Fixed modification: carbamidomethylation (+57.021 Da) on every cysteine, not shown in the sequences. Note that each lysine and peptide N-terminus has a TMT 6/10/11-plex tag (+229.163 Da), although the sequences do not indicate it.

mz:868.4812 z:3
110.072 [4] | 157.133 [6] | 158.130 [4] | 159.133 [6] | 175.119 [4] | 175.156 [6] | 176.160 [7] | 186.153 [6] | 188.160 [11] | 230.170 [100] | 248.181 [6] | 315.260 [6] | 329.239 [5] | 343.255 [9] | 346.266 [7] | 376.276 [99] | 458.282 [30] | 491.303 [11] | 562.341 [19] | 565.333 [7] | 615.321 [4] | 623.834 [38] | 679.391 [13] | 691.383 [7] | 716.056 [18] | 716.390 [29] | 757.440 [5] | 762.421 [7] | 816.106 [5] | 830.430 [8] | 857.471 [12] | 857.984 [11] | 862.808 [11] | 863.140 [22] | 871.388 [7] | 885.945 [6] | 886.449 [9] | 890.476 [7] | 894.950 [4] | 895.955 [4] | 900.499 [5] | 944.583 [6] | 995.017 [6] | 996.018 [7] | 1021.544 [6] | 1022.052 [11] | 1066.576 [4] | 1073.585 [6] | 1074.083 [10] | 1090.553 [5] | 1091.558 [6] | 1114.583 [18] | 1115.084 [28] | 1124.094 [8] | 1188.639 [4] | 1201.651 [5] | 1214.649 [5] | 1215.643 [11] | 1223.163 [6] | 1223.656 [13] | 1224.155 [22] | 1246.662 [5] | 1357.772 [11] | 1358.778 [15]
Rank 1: LDKENAIDRAEQAEADK
P(correct): 0.50
Competing matches: LDKENALDRAEQAEADK [0.50]
Precursor neutral mass: 2602.422 Da
Labelled peaks, assuming the first:
* 230.170 = cleaved tag
* 376.276 = y1
* 623.834 = y9^2
* 458.282 = b2
* 716.390 = y15^3+i
* 1115.084 = b16^2+i
* 863.140 = precursor-17^3+i
* 562.341 = y3
* 716.056 = y15^3
* 1114.583 = b16^2
* 1358.778 = b8+i
* 679.391 = b8^2
* 491.303 = y2
* 1022.052 = b14^2+i
* 1357.772 = b8
* 862.808 = precursor-17^3
* 1074.083 = y15^2+i
* 886.449 = y14-18^2+i
* 343.255 = b1
* 830.430 = y13^2
* 762.421 = y5
* 565.333 = b6^2
* 691.383 = y4
* 890.476 = y6
* 1091.558 = y8+i
* 1073.585 = y15^2
* 1021.544 = b14^2
* 315.260 = a1
* 944.583 = b4
* 885.945 = y14-18^2
* 757.440 = b9^2
* 1246.662 = y9
* 1090.553 = y8
* 615.321 = y9-17^2
* 894.950 = y14^2

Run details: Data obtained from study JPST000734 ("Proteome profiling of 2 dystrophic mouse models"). The material is from Mus musculus. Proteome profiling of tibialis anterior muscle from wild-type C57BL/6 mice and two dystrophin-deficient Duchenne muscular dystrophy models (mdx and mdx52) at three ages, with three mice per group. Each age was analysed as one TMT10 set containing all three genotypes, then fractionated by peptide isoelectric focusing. The sample: strain: C57BL/6 background; material: tibialis anterior muscle; health: mixed: healthy and Duchenne muscular dystrophy models; time: 16 weeks of age; multiplexed genotypes: wild type, mdx, mdx52 (3 mice each); fraction: IEF fraction 37. The digestion used trypsin. Data were collected with HCD fragmentation on Q Exactive.